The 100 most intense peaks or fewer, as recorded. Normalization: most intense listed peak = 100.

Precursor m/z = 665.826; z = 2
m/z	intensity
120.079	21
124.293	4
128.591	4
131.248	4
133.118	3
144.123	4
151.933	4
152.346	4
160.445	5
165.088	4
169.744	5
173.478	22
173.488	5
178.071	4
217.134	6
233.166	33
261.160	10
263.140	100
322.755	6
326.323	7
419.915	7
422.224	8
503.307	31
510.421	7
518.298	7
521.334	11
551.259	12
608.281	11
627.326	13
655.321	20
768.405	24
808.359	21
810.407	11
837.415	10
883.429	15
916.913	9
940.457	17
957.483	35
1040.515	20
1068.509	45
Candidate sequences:
#1 FLAEGHLDGQPF (confident, 99%)
Modified residues: none
Elemental formula: C62H87N15O18
Calculated monoisotopic mass: 1329.6354 Da
Explained intensity: 54%
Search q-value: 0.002
Species: Homo sapiens
Residues the ladder does not order: F1-L2, A3-H6, P11-F12
Identified fragments:
ion	m/z
imm F	120.079
a2	233.166
b2	261.160
y2	263.140
a6	627.326
b6	655.321
b7	768.405
b8	883.429
b9	940.457
a10	1040.515
b10	1068.509

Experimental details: Species sampled: Homo sapiens. The sample: run type: fraction series; strain: SK-N-MC expressing HLA-A*02:01; material: cells; health: Ewing sarcoma; treatment: untreated; extract: HLA class I peptides (bb7.2 immunoprecipitation); fraction: 2. Protease: none. Note that the instrument was Orbitrap Fusion.